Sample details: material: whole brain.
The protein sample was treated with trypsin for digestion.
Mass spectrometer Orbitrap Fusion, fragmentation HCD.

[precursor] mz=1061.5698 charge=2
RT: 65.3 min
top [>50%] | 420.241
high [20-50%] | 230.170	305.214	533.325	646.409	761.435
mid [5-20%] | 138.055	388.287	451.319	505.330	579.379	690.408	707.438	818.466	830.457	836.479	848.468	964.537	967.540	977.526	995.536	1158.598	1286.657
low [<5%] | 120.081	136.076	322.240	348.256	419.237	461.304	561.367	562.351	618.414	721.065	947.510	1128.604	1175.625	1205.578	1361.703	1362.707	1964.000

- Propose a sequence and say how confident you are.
  [+304.2071]-DIIDSFYQEQK[+304.2071]Q (very high)

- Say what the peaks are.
  y2 +K[+304.2071]Q = 579.38; y3 +Q = 707.44; y4 +E = 836.48; y5 +Q = 964.54; y8 +SFY = 1361.70; b1 +[+304.2071]-D = 420.24; b2 +I = 533.33; b3 +I = 646.41; b4 +D = 761.44; b5 +S = 848.47; b6 +F = 995.54; b7 +Y = 1158.60; b8 +Q = 1286.66; y2-18 = 561.37; y2-17 = 562.35; y3-17 = 690.41; y4-18 = 818.47; y5-17 = 947.51; b5-18 = 830.46; b6-18 = 977.53; a2 = 505.33; a3 = 618.41; a6 = 967.54; immonium F = 120.08; immonium Y = 136.08; tag ion = 305.21; y8 isotope = 1362.71

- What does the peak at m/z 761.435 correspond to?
  Ion: b4. m/z: 761.435. Corresponds to the first 4 residues (DIID), charge 1+.

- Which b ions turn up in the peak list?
  b1, b2, b3, b4, b5, b6, b7 and b8.